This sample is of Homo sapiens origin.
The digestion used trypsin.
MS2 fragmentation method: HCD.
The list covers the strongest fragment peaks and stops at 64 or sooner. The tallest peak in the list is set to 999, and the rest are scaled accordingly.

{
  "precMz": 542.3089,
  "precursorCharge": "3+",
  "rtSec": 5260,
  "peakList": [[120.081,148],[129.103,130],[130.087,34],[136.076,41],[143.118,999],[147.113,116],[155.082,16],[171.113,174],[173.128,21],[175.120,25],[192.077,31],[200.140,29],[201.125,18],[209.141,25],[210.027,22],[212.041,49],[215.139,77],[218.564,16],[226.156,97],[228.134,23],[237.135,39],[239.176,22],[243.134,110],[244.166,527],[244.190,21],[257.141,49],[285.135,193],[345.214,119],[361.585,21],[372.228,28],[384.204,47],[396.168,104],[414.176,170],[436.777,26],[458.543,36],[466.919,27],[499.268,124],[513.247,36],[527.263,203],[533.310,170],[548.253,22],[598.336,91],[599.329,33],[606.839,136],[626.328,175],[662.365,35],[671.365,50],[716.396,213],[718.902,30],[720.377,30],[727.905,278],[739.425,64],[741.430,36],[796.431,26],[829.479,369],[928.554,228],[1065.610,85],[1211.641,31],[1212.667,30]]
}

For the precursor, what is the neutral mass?
Take the m/z, subtract 1.00728, multiply what remains by 3, and you get 1623.905 Da.

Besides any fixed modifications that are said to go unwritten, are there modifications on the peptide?
No.

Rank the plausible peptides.
GIIEFHVIGNSLTPK, 99%

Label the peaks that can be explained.
y1: 147.11
y2: 244.17
y3: 345.21
y7: 716.40
y8: 829.48
y9: 928.55
y10: 1065.61
y10++: 533.31
y11: 1212.67
y11++: 606.84
y12++: 671.37
y13++: 727.91
b2: 171.11
b7: 796.43
y1-H2O: 129.10
y1-NH3: 130.09
y2-H2O: 226.16
y11-NH3++: 598.34
y12-H2O++: 662.37
y13-H2O++: 718.90
a2: 143.12
SL-CO internal: 173.13
SL internal: 201.13
HV-CO internal: 209.14
LT internal: 215.14
HV internal: 237.14
IE internal: 243.13
FH-CO internal: 257.14
FH internal: 285.14
FHV internal: 384.20
EFH-H2O internal: 396.17
EFH internal: 414.18
EFHV internal: 513.25
IEFH internal: 527.26
Imm-F: 120.08

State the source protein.
Histone acetyltransferase KAT2A (KAT2A, Q92830), residues 497 to 511.